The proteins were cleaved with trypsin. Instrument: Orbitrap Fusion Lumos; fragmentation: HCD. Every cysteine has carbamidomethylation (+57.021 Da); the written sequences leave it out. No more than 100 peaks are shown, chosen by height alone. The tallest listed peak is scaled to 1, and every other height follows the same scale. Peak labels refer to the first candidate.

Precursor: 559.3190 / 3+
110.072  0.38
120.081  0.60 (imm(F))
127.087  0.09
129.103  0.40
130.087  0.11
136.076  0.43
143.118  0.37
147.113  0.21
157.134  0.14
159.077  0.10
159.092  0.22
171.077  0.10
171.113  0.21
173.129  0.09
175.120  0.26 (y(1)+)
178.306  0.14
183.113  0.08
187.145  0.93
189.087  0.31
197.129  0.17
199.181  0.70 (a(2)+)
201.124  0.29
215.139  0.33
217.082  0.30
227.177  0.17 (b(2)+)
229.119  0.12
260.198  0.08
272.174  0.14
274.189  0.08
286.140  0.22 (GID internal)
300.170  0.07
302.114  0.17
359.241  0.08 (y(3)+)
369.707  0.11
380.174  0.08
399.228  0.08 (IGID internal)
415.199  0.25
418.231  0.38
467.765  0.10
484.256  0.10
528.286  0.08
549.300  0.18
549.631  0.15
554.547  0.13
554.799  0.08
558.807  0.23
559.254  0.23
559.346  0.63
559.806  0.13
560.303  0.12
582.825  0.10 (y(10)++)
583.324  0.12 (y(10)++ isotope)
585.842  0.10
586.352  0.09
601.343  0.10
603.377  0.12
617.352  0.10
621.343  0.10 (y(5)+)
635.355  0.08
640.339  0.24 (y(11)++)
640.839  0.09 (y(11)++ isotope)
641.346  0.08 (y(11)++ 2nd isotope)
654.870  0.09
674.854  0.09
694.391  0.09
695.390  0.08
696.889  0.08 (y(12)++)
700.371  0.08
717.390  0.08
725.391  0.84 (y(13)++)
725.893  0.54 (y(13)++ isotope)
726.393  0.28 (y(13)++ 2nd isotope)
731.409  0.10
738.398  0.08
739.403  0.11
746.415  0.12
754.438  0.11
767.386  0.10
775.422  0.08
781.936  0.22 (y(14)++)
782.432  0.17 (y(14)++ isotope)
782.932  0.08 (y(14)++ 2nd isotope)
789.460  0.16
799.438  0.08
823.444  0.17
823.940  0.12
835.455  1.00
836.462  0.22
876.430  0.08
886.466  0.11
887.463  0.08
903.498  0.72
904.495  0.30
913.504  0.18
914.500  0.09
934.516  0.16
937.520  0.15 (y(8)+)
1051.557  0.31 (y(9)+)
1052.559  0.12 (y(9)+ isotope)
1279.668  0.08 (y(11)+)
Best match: IIGIDINTSKFDLAR (prob. 99%)
Modified residues: none
Formula: C75H126N20O23
Error: +2.8 ppm
Matched intensity: 29%
Backbone bonds with an ion: 10 of 14
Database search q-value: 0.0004
Residues the ladder does not order: T8-K10, F11-D12, L13-A14